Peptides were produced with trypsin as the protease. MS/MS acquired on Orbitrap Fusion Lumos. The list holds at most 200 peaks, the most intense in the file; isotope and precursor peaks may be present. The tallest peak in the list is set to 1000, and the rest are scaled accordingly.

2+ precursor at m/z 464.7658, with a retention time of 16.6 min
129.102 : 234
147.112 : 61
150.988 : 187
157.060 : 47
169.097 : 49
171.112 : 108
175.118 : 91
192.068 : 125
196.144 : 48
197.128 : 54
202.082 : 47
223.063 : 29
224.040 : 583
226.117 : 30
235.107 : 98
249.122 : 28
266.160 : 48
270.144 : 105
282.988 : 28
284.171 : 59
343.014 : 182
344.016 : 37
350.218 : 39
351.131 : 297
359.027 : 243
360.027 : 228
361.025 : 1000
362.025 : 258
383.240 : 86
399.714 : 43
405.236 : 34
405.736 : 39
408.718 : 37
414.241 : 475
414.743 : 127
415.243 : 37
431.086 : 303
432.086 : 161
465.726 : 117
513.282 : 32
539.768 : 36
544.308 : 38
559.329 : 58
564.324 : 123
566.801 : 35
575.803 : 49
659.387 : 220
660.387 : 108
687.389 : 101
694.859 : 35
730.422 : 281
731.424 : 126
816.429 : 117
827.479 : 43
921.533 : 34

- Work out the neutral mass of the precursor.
  The calculation (m/z − 1.00728) × 2 returns 927.517 Da.

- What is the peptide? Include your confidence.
  1. TPAYIVHK, probability 99%

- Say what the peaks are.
  414.24 y(7)^2+ | 730.42 y(6) | 129.10 y(1)-18 | 659.39 y(5) | 414.74 y(7)^2+ isotope | 731.42 y(6) isotope | 171.11 a(2) | 660.39 y(5) isotope | 270.14 b(3) | 383.24 y(3) | 147.11 y(1) | 284.17 y(2) | 266.16 y(2)-18 | 827.48 y(7) | 350.22 internal-IVH | 544.31 internal-PAYIV | 415.24 y(7)^2+ 2nd isotope | 513.28 internal-YIVH

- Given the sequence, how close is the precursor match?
  The computed m/z is 464.7662; the error is therefore -0.8 ppm.

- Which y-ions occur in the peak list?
  y1, y2, y3, y5, y6 and y7.

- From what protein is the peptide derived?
  Ribosomal protein L13 (SS50377_12568, V6LS08), residues 71 to 78; the same sequence is also encoded elsewhere (other genes: 1).